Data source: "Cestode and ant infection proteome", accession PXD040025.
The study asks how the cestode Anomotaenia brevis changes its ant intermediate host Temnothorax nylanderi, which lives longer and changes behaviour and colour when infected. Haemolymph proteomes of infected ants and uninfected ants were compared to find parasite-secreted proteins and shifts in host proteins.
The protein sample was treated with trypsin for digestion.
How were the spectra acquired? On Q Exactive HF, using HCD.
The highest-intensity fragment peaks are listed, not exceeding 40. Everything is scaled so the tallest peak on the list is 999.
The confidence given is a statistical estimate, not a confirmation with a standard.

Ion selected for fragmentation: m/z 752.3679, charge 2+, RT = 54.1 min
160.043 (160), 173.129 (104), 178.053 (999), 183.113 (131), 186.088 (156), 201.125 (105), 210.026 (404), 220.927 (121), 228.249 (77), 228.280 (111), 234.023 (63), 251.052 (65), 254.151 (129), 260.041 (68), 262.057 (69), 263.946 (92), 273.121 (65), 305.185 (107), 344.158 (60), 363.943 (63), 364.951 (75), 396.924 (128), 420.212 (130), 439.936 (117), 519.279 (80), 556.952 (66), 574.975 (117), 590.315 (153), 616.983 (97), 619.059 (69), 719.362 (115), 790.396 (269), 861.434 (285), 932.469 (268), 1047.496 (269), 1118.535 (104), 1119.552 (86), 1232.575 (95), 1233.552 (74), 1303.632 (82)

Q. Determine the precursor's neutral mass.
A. Multiplying (m/z − 1.00728) by 2 gives a neutral mass of 1502.721 Da.

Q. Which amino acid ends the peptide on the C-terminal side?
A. Lysine, written K.

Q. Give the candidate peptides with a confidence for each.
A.
1. LSANADAAAEAVDSAK (prob. 0.99)

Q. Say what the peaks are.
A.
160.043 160 ?
173.129 104 a2
178.053 999 ?
183.113 131 b2-H2O
186.088 156 int AN
201.125 105 b2
210.026 404 ?
220.927 121 ?
228.249 77 ?
228.280 111 ?
234.023 63 ?
251.052 65 ?
254.151 129 b3-H2O
260.041 68 ?
262.057 69 ?
263.946 92 ?
273.121 65 int SAN
305.185 107 y3
344.158 60 int SANA
363.943 63 ?
364.951 75 ?
396.924 128 ?
420.212 130 y4
439.936 117 ?
519.279 80 y5
556.952 66 ?
574.975 117 ?
590.315 153 y6
616.983 97 ?
619.059 69 ?
719.362 115 y7
790.396 269 y8
861.434 285 y9
932.469 268 y10
1047.496 269 y11
1118.535 104 y12
1119.552 86 ?
1232.575 95 y13
1233.552 74 ?
1303.632 82 y14